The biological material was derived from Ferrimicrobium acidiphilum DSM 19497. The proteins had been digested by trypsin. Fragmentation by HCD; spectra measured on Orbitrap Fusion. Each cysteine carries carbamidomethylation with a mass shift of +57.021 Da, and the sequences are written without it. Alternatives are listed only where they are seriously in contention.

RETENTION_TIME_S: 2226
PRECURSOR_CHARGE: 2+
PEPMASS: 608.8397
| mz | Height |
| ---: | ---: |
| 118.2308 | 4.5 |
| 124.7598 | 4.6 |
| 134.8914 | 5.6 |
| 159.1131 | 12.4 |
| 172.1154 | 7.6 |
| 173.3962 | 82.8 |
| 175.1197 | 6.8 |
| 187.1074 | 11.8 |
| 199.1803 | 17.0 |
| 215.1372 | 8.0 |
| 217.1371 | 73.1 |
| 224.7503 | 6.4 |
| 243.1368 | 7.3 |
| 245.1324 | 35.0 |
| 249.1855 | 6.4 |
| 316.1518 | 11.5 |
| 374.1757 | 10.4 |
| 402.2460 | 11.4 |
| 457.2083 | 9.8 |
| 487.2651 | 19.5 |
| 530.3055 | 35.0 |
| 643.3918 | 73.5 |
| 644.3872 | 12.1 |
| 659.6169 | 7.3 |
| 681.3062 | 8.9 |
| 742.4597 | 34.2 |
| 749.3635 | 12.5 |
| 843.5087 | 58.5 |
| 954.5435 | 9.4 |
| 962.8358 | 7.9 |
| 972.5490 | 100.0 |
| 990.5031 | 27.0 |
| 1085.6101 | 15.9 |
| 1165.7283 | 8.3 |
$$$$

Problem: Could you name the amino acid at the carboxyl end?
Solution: Residue: arginine (R).

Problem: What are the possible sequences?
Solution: MLETVLQNLR (99%)

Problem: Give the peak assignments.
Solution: 175.12 = y1 +R, 402.25 = y3 +NL, 530.31 = y4 +Q, 643.39 = y5 +L, 742.46 = y6 +V, 843.51 = y7 +T, 972.55 = y8 +E, 245.13 = b2 +ML, 374.18 = b3 +E, 954.54 = y8-H2O, 457.21 = b4-H2O, 217.14 = a2, 243.14 = int. LE

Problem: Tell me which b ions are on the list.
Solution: b2 and b3.

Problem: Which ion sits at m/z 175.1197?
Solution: The peak at m/z 175.1197 belongs to y1, i.e. the last residue (R), charge 1+.